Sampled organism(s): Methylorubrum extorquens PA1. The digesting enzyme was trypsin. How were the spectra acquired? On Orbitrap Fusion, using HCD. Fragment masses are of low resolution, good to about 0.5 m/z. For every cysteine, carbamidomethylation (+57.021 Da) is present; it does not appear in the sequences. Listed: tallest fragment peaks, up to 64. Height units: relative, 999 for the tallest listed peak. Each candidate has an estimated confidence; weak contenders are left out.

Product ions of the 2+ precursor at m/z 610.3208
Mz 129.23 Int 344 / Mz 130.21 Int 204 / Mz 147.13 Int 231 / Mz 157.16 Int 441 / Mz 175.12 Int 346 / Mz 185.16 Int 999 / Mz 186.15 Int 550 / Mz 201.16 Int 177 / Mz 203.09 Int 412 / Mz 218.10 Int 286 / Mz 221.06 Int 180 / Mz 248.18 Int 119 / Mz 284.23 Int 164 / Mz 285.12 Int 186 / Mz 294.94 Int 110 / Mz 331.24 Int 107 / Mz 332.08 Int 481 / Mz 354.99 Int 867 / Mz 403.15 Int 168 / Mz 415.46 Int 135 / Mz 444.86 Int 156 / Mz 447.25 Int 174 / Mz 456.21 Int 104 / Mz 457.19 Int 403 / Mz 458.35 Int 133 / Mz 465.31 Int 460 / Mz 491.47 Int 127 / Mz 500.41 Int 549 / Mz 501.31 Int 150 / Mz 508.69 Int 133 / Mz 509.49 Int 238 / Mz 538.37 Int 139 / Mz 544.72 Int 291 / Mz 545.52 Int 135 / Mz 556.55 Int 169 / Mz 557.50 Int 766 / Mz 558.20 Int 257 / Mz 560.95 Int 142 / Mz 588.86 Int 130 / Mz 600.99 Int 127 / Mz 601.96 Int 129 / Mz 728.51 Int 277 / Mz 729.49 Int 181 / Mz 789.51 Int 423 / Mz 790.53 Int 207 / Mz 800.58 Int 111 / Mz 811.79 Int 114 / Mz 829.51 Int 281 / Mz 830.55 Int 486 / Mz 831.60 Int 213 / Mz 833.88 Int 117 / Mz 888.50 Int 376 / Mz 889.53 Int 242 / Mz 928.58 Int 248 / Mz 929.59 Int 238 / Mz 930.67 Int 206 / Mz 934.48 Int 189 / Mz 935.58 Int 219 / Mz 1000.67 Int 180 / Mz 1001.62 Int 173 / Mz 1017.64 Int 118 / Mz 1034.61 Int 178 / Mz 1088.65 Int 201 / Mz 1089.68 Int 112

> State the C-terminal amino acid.
That is lysine (K).

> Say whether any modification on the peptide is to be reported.
Negative.

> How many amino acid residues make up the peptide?
Residue count: 11.

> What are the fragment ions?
{"y1": 147.13, "y2": 218.10, "y3": 331.24, "y7": 789.51, "y8": 888.50, "y8++": 444.86, "y9": 1017.64, "y9++": 509.49, "y10": 1088.65, "b2": 203.09, "b3": 332.08, "y1-H2O": 129.23, "y2-NH3": 201.16, "b2-H2O": 185.16, "a2": 175.12, "a4": 403.15, "y7 M+1": 790.53, "y10 M+1": 1089.68}

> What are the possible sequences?
MAEVSDQKIAK, secure, 99%